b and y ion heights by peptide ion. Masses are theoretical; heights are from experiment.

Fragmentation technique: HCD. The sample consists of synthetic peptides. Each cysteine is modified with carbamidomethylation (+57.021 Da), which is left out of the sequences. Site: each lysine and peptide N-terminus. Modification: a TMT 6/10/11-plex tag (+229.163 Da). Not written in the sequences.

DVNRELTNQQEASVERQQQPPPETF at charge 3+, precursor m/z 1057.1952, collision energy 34
166.086 12 y1
267.134 18 y2
345.197 18 b1
357.708 5 b4²⁺
422.230 6 b5²⁺
444.266 4 b2
478.772 2 b6²⁺
493.229 19 y4
529.296 2 b7²⁺
558.308 4 b3
586.317 9 b8²⁺
590.282 100 y5
650.346 12 b9²⁺
687.335 78 y6
714.376 19 b10²⁺
778.897 27 b11²⁺
814.416 15 b12²⁺
843.452 3 b5
857.932 10 b13²⁺
907.466 4 b14²⁺
956.536 1 b6
971.987 7 b15²⁺
1050.038 6 b16²⁺
1114.067 4 b17²⁺
1171.627 3 b8
1178.096 17 b18²⁺
1227.612 3 y10
1242.125 36 b19²⁺
1290.652 4 b20²⁺
1299.685 1 b9
1356.654 2 y11
1413.194 2 y24²⁺
1427.744 1 b10
1452.226 2 b23²⁺
1455.723 1 y12
1542.755 1 y13
1556.787 1 b11
1613.792 3 y14
1742.834 1 y15

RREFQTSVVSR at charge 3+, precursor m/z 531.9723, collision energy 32
175.119 100 y1
271.690 50 b2²⁺
617.349 50 b8²⁺
648.367 25 y6
666.883 75 b9²⁺
710.399 75 b10²⁺
923.495 25 y8

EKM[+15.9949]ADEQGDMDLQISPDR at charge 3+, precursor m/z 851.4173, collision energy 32
175.119 86 y1
359.213 14 b1
387.199 29 y3
474.231 86 y4
525.289 100 b5²⁺
587.315 29 y5
589.810 29 b6²⁺
653.839 43 b7²⁺
715.373 29 y6
739.864 71 b9²⁺
828.457 100 y7
862.897 86 b11²⁺
919.439 29 b12²⁺
943.484 14 y8
983.469 29 b13²⁺
1074.525 43 y9
1189.552 29 y10
1246.573 29 y11
1503.674 14 y13

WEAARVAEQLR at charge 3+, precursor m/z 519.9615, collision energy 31
175.119 77 y1
288.203 7 y2
308.674 5 y5²⁺
416.262 46 y3
422.237 41 b5²⁺
471.772 9 b6²⁺
507.296 100 y9²⁺
545.304 88 y4
571.817 71 y10²⁺
616.341 79 y5
635.841 73 b9²⁺
687.366 12 b4
692.383 41 b10²⁺
715.410 38 y6

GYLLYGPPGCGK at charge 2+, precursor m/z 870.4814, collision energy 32
287.192 14 b1
376.276 26 y1
422.731 13 y6²⁺
433.297 15 y2
450.255 47 b2
532.773 1 y8²⁺
563.339 84 b3
593.328 7 y3
650.349 9 y4
676.423 96 b4
747.402 39 y5
844.455 85 y6
896.508 56 b6
901.476 100 y7
993.561 2 b7
1064.540 57 y8
1147.635 2 b9
1177.624 23 y9
1290.708 10 y10
1307.666 3 b10
1364.687 5 b11
1453.771 2 y11

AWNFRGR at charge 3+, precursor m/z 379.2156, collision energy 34
175.119 30 y1
194.624 4 y3²⁺
232.140 100 y2
268.159 18 y4²⁺
301.207 76 b1
325.180 10 y5²⁺
418.220 47 y6²⁺
452.753 8 b5²⁺
487.287 39 b2
535.310 2 y4
601.330 25 b3
649.353 4 y5
748.398 8 b4
835.432 2 y6